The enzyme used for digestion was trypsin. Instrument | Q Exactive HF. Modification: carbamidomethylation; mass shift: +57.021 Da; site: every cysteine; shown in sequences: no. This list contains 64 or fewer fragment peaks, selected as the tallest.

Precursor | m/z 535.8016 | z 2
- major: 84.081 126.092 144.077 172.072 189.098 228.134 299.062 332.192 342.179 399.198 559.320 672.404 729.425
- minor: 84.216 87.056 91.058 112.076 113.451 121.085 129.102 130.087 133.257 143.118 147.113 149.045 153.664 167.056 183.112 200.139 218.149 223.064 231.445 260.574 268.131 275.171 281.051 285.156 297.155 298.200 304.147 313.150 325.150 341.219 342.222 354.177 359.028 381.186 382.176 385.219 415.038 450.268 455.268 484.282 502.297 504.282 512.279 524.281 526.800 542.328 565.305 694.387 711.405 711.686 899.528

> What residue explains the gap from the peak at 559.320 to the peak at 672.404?
The separation is 113.084, consistent with leucine or isoleucine (L/I) at residue mass 113.084.

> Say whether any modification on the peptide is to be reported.
Yep: acetylation on K8.

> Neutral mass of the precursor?
Take the m/z, subtract 1.00728, multiply what remains by 2, and you get 1069.589 Da.

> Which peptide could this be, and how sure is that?
GNVQIQNK(+42.01)K - highly likely

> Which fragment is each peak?
  126.092 K(ac)-NH3 immonium
  559.320 y4
  84.081 K-NH3 immonium
  144.077 a2
  672.404 y5
  172.072 b2
  342.179 int NVQ
  399.198 b4
  129.102 y1-H2O
  87.056 N immonium
  147.113 y1
  899.528 y7
  143.118 K(ac) immonium
  450.268 y7(2+)
  130.087 y1-NH3
  382.176 b4-NH3
  381.186 b4-H2O
  341.219 int VQI
  526.800 precursor-H2O(2+)
  512.279 b5

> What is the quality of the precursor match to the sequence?
The mass error is +0.6 ppm, as the calculated m/z is 535.8013.